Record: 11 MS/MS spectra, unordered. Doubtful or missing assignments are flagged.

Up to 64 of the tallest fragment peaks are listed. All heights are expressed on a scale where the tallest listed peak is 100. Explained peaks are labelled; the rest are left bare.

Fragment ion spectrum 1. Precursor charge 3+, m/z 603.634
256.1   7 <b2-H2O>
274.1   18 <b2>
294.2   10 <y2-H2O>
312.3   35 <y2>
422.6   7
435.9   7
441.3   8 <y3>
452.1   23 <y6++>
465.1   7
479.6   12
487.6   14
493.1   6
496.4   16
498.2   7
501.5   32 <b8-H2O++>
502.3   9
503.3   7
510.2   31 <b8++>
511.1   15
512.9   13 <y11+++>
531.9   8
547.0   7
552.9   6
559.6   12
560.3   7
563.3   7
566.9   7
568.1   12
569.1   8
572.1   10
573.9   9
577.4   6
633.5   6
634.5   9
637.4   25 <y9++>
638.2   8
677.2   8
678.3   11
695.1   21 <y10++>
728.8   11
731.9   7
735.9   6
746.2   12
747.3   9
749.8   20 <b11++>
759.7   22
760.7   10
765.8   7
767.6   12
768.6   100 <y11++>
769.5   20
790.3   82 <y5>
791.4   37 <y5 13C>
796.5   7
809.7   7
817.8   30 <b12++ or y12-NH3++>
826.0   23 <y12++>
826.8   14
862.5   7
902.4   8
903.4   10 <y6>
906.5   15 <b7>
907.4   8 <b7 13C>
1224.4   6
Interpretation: [+57.0215]-TDFDKNKIWYEHR, leaning, 80%

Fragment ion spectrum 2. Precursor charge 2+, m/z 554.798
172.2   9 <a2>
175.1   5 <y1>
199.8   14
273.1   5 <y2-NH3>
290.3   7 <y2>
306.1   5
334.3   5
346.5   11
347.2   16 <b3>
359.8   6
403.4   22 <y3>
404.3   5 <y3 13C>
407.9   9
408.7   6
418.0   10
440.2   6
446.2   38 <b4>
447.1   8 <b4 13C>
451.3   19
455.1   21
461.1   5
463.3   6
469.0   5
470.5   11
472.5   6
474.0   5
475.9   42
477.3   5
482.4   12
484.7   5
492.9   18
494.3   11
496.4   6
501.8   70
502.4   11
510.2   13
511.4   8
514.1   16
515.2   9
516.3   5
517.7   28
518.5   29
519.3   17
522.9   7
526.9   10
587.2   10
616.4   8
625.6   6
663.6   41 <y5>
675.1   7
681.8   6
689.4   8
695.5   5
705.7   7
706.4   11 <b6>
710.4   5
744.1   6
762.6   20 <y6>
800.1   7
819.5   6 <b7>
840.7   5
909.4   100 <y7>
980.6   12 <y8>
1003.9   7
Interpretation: [+57.0215]-AAM[+15.9949]VLFLDR, tentative, 60%

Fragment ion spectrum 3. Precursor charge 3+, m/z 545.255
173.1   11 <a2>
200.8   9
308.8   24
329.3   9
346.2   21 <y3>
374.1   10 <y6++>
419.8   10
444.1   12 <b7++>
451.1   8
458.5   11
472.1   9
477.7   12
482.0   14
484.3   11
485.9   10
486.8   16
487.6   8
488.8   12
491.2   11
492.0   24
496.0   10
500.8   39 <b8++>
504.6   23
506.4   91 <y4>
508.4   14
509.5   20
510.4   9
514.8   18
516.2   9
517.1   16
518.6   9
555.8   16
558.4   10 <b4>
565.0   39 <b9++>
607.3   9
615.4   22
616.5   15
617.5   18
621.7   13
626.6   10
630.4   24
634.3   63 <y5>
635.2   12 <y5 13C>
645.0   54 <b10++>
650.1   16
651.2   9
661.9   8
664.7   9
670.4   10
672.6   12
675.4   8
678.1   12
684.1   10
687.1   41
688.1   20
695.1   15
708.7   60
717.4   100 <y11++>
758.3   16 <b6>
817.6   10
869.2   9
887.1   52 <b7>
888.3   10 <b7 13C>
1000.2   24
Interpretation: TVYH[+57.0215]AEEIQC[+57.0215]NGR, tentative, 55%; alternatively [+57.0215]-TVYHAEEIQC[+57.0215]NGR, doubtful, 10%

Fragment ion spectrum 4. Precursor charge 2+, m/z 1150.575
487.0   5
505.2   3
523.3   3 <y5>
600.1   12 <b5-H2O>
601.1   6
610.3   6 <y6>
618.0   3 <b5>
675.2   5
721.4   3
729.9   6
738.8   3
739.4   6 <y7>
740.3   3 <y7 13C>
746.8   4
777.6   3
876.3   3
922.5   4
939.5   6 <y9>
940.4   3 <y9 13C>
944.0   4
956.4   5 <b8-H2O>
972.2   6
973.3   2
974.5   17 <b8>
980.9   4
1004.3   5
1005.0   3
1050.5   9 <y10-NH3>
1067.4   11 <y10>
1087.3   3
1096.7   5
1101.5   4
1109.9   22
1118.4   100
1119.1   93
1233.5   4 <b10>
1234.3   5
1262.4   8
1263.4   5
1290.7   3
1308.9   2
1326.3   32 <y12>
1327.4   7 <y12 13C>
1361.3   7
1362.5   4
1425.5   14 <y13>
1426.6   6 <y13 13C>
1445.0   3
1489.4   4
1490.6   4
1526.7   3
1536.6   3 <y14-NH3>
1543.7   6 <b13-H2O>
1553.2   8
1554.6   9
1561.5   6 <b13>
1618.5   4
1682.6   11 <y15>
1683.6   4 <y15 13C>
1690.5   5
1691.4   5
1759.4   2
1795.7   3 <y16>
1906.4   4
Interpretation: [+57.0215]-FAQTLEKVC[+57.0215]VQTVESGAM[+15.9949]TK, tentative, 60%

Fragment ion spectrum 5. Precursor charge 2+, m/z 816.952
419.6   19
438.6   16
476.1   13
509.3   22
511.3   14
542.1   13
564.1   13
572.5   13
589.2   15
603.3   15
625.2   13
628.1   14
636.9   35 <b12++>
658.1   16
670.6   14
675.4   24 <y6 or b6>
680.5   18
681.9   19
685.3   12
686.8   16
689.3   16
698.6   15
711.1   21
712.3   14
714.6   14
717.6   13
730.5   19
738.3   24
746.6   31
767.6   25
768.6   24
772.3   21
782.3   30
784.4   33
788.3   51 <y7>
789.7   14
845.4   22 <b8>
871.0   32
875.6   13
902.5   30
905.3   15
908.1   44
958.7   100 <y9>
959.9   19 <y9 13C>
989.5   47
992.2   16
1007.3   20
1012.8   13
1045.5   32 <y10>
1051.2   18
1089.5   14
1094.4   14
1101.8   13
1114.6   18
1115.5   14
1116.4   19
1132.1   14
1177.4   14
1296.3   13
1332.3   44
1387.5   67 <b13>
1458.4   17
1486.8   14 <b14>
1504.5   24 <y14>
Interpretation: KD[+57.0215]SSLSAVLNSIDVK, doubtful, 15%; alternatively [+57.0215]-KDSSLSAVLNSIDVK, doubtful, 10%

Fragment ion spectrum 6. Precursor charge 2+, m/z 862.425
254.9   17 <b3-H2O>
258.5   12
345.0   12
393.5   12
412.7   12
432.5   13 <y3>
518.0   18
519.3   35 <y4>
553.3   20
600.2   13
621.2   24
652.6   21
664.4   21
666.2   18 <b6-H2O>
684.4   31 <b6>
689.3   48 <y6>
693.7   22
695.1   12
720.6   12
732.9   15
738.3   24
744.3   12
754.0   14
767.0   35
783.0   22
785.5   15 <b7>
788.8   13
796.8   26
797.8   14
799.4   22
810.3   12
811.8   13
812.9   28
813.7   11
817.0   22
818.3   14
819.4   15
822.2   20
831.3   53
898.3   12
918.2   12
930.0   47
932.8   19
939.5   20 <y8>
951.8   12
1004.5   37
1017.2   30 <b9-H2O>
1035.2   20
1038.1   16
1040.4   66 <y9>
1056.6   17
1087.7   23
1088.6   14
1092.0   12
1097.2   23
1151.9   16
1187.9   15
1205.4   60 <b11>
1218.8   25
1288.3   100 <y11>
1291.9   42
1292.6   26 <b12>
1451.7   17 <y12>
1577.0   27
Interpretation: [+57.0215]-ASGYTFTSYGISWVK, leaning, 65%

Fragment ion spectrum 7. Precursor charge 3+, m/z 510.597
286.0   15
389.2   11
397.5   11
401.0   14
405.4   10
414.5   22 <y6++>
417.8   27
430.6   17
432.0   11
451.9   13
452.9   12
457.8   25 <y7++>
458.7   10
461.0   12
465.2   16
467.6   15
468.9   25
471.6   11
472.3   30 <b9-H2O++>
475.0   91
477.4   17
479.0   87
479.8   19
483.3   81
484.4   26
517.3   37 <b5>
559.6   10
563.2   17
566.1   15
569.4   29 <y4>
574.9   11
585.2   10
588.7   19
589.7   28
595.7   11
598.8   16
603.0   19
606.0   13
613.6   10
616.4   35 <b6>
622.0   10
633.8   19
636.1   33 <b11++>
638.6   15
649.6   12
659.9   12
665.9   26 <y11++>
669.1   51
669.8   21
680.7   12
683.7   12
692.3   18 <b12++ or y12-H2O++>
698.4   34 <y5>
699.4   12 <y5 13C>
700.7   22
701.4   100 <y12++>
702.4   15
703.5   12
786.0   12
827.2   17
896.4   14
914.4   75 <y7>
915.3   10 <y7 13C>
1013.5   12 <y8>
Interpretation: KAAM[+15.9949]VVSEEDH[+57.0215]LK, tentative, 45%; alternatively KAAM[+15.9949]VVSEED[+57.0215]HLK, doubtful, 25%

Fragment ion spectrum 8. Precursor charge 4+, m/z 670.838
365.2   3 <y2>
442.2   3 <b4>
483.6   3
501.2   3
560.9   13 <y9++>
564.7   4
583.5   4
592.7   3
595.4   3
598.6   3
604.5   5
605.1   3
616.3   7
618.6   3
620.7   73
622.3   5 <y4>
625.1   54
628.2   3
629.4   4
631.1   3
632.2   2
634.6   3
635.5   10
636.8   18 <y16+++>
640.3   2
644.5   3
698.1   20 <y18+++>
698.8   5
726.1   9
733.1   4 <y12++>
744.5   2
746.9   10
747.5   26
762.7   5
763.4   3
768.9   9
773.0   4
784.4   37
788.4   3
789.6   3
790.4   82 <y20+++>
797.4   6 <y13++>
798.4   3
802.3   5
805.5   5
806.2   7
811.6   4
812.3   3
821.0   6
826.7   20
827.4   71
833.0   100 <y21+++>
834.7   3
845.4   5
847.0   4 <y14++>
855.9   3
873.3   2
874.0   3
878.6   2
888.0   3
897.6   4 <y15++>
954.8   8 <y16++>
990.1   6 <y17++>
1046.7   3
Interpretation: ALQEM[+15.9949]LANTVEKSEGQVDVEKW[+31.9898]K, fairly confident, 85%

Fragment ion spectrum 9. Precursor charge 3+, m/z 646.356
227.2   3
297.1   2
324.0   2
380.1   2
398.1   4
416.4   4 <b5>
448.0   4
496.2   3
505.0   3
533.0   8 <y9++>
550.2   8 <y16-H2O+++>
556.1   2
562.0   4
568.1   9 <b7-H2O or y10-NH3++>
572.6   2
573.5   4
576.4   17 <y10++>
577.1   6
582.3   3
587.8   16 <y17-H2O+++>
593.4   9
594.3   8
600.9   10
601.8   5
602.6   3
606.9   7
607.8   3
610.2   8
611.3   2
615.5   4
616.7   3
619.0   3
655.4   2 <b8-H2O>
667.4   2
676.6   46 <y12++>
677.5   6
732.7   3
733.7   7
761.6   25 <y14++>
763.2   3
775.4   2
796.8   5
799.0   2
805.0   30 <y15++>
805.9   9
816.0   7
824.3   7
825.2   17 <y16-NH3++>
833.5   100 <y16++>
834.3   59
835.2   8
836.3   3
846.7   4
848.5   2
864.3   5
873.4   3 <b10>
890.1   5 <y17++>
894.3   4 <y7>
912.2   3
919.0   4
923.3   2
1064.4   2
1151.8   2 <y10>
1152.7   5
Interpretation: TGIGSGLSLSGIVH[+57.0215]PELSR, leaning, 70%

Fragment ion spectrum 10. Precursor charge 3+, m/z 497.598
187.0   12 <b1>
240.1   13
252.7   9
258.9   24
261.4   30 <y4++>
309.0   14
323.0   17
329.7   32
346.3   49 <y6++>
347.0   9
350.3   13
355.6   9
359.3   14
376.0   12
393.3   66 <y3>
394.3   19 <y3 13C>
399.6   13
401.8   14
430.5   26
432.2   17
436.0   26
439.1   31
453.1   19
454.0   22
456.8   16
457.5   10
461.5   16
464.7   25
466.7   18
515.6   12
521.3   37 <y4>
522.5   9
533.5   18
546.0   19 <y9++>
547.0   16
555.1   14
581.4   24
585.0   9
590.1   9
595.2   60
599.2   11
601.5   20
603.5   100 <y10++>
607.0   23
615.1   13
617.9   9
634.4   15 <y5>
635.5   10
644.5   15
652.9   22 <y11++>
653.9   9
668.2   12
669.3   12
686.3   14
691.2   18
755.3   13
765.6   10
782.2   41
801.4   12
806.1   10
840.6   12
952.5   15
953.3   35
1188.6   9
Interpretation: [+57.0215]-EVDRNEGLKFAR, leaning, 70%; alternatively E[+57.0215]VDRNEGLKFAR, doubtful, 15%

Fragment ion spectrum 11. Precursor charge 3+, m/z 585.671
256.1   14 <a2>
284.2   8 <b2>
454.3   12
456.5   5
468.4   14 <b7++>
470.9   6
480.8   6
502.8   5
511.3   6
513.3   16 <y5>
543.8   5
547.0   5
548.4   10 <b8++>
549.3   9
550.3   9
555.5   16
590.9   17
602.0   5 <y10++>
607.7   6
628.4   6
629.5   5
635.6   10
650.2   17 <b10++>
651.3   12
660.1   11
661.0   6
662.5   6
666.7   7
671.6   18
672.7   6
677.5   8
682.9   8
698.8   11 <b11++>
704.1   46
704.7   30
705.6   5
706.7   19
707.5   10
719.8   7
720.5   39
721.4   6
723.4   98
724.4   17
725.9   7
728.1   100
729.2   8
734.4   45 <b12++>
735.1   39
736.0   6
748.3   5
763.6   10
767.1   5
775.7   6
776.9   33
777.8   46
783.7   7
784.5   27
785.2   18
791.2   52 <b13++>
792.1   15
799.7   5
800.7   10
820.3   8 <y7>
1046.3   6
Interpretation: [+57.0215]-LLIRRPEC[+57.0215]FGPALR, tentative, 60%

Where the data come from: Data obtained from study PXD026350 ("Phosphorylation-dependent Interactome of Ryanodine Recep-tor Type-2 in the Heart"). The sample was prepared from Mus musculus. The study maps proteins that bind the cardiac ryanodine receptor RyR2 in mouse ventricles and asks how phosphorylation at serine 2814 changes these interactions. Wild-type ventricular lysates were pulled down with anti-RyR2 antibody, IgG isotype control or beads only. Parallel anti-RyR2 pull-downs were done from wild-type, S2814A (non-phosphorylatable) and S2814D (phosphomimetic) knock-in mice. Sample details: material: heart ventricle lysate. Enzyme used for proteolysis: trypsin. For these measurements the instrument was LTQ Orbitrap Discovery and fragmentation was done by CID. Fragment m/z values are accurate only to about 0.5.